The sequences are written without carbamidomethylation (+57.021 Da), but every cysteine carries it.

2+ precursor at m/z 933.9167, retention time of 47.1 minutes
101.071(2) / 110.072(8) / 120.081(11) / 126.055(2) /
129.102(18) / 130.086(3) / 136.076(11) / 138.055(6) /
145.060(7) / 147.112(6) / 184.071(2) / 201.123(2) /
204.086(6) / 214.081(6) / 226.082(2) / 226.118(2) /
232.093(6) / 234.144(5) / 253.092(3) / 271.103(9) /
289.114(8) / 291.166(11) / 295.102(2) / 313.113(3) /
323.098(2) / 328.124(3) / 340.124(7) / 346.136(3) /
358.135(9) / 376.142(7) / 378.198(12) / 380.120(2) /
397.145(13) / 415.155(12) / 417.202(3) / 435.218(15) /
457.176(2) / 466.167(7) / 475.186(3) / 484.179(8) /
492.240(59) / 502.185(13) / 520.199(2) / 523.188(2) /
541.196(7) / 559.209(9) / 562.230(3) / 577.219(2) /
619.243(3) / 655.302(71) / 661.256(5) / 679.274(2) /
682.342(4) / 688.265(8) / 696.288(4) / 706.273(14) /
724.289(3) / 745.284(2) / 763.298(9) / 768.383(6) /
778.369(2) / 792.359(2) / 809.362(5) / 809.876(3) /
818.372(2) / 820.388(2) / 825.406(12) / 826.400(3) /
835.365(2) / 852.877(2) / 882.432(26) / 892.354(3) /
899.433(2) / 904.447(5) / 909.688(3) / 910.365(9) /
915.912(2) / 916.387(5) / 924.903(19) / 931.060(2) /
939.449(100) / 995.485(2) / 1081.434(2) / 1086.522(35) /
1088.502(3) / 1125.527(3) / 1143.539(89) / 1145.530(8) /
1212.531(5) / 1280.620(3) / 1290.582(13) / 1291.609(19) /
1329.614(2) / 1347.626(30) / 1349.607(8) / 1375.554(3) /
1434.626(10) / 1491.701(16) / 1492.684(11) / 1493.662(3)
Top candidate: SGSGSGSGFGFGGGIYGGSGSK 99%
Modified residues: none
Error: +0.4 ppm
Bond coverage: 19 of 21
Protein match: Keratin, type II cytoskeletal 4 (Krt4, P07744)
Order taken from the database: S1-G2, G6-S7
Labelled peaks: 147.112 y1; 234.144 y2; 291.166 y3; 378.198 y4; 435.218 y5; 492.240 y6; 655.302 y7; 768.383 y8; 825.406 y9; 882.432 y10; 939.449 y11; 1086.522 y12; 1143.539 y13; 1347.626 y15; 1491.701 y17; 818.372 y19^2; 145.060 b2; 232.093 b3; 289.114 b4; 376.142 b5; 520.199 b7; 577.219 b8; 724.289 b9; 1212.531 b15; 129.102 y1-18; 130.086 y1-17; 1125.527 y13-18; 1329.614 y15-18; 809.362 y19-18^2; 852.877 y20-18^2; 214.081 b3-18; 271.103 b4-18; 358.135 b5-18; 415.155 b6-18; 502.185 b7-18; 559.209 b8-18; 706.273 b9-18; 763.298 b10-18; 910.365 b11-18; 1081.434 b14-18; 696.288 a9; 924.903 precursor-18^2; 120.081 immonium F; 136.076 immonium Y

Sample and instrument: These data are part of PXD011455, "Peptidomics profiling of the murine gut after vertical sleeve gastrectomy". Sampled organism(s): Mus musculus. Keep in mind that nobody digested this sample with a protease before measuring it. The measurements were made on Q Exactive.